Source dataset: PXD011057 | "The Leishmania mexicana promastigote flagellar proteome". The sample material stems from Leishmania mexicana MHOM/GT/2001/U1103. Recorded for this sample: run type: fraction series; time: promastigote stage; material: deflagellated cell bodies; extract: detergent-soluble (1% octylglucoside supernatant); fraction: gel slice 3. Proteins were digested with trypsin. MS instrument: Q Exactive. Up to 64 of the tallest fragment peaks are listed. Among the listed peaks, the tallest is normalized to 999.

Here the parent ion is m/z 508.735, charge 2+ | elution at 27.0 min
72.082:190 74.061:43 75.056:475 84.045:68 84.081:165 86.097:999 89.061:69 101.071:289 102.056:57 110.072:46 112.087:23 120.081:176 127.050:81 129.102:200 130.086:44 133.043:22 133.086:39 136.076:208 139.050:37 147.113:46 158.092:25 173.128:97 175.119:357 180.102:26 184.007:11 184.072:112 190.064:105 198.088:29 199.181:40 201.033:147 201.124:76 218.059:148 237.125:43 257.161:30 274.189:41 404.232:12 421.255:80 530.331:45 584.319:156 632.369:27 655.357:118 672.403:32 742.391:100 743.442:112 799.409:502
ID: GC[Carbamidomethyl]GSAYFVR
Confidence in the match: 99%
Modified residues: carbamidomethylation on C2
Elemental formula: C44H65N13O13S
Cleavages seen: 7 of 8
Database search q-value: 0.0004
Source protein: CS domain-containing protein (LMXM_28_2170, E9B038)
Observed mass: 1015.455 Da
Ion assignments: 175.119 [y1]; 274.189 [y2]; 421.255 [y3]; 584.319 [y4]; 655.357 [y5]; 742.391 [y6]; 799.409 [y7]; 218.059 [b2]; 158.092 [y1-NH3]; 257.161 [y2-NH3]; 404.232 [y3-NH3]; 190.064 [a2]; 72.082 [imm. V]; 112.087 [imm. R-NH3]; 120.081 [imm. F]; 133.043 [imm. C(cam)]; 136.076 [imm. Y]